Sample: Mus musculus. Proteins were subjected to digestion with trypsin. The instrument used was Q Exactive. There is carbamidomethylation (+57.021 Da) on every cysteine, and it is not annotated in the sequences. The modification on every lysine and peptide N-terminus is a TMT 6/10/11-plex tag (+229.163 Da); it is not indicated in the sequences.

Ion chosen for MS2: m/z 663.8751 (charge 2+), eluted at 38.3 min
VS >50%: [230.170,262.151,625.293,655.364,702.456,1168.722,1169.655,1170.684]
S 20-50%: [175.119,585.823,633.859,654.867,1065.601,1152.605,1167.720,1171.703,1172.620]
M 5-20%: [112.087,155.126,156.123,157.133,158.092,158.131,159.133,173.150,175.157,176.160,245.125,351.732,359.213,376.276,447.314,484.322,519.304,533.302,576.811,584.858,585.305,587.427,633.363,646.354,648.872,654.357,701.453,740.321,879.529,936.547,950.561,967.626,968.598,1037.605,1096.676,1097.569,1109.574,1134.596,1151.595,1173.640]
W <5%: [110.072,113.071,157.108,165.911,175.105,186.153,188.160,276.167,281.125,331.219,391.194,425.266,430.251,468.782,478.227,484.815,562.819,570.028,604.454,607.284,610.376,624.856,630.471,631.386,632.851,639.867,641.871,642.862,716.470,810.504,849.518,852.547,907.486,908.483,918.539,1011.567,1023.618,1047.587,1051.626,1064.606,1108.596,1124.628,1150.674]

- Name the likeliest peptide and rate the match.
  KDFSESR - 0.99

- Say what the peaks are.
  imm R-NH3 112.087 | y1-H2O 157.108 | y1-NH3 158.092 | y1 175.119 | whole tag 230.170 | y2-NH3 245.125 | y2 262.151 | y3 391.194 | b4^2+ 468.782 | y4 478.227 | b5^2+ 533.302 | b6^2+ 576.811 | b1 587.427 | y5-H2O 607.284 | y5 625.293 | p-H2O^2+ 654.867 | p-NH3^2+ 655.364 | b2 702.456 | y6 740.321 | b3 849.518 | b4-H2O 918.539 | b4 936.547 | a5 1037.605 | b5-H2O 1047.587 | b5 1065.601

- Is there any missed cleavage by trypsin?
  Count: 1. Location: after K1.

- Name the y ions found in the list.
  y1, y2, y3, y4, y5 and y6.

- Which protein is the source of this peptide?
  Heterogeneous nuclear ribonucleoprotein L (Hnrnpl, Q8R081), residues 472 to 478.